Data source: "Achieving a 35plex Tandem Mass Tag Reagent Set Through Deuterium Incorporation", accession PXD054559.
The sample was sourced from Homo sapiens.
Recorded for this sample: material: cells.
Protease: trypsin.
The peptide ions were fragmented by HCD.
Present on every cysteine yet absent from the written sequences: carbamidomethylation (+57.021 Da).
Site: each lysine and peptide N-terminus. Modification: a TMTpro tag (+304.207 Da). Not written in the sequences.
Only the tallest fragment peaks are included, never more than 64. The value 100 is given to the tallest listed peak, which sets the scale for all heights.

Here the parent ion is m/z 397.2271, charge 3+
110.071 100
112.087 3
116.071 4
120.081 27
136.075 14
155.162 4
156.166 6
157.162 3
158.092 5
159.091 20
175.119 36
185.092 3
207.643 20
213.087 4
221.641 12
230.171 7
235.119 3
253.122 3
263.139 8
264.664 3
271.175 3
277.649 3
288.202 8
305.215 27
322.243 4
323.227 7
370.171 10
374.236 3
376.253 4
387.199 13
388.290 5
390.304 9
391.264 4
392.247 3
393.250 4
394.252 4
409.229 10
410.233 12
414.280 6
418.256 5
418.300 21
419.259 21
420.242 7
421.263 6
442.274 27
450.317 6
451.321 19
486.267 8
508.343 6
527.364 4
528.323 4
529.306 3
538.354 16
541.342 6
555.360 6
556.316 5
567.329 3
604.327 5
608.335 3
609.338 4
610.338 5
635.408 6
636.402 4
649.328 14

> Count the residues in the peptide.
The peptide is 7 residues long.

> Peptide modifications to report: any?
No.

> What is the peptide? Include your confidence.
HVYVPDR
Estimated probability: 95%

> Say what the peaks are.
| m/z | ion |
|---|---|
| 110.071 | imm H |
| 112.087 | imm R-17 |
| 136.075 | imm Y |
| 158.092 | y1-17 |
| 175.119 | y1 |
| 221.641 | b1(2+) |
| 271.175 | b2(2+) |
| 305.215 | whole tag |
| 370.171 | y3-17 |
| 387.199 | y3 |
| 414.280 | a1 |
| 442.274 | b1 |
| 486.267 | y4 |
| 541.342 | b2 |
| 649.328 | y5 |

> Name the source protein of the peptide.
Pleckstrin homology domain-containing family A member 5 (PLEKHA5, Q9HAU0), residues 588 to 594.